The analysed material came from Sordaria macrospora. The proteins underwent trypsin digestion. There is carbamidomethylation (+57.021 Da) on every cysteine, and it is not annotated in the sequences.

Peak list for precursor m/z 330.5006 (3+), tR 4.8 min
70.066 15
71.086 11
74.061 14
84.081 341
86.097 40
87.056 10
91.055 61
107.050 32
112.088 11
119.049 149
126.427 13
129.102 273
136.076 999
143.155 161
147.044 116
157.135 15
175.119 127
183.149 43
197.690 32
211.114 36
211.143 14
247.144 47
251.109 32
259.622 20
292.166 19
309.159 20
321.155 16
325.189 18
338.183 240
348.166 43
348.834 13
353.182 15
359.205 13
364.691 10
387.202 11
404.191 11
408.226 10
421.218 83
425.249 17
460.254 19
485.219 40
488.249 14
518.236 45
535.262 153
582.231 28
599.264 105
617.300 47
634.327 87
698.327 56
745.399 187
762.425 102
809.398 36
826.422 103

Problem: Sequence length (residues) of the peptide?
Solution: 7 residues long.

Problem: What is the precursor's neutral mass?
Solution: Result 988.480 Da; calc: (m/z − 1.00728) × 3.

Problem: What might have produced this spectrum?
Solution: YKVNM[+15.9949]YR
Est. probability: 99%

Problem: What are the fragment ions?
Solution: K-NH3 immonium = 84.081, N immonium = 87.056, R-NH3 immonium = 112.088, Y immonium = 136.076, y1+ = 175.119, b2+ = 292.166, y2-NH3+ = 321.155, y2+ = 338.183, y3-CH4SO+ = 421.218, y3+ = 485.219, b4-NH3+ = 488.249, y4-CH4SO+ = 535.262, y4-NH3+ = 582.231, y4+ = 599.264, y5-CH4SO+ = 634.327, y5+ = 698.327, y6-CH4SO+ = 762.425, y6-NH3+ = 809.398, y6+ = 826.422

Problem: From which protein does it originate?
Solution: Proteasome component PUP3 (SMACR_04582, A0A8S9A1E6), residues 55 to 61.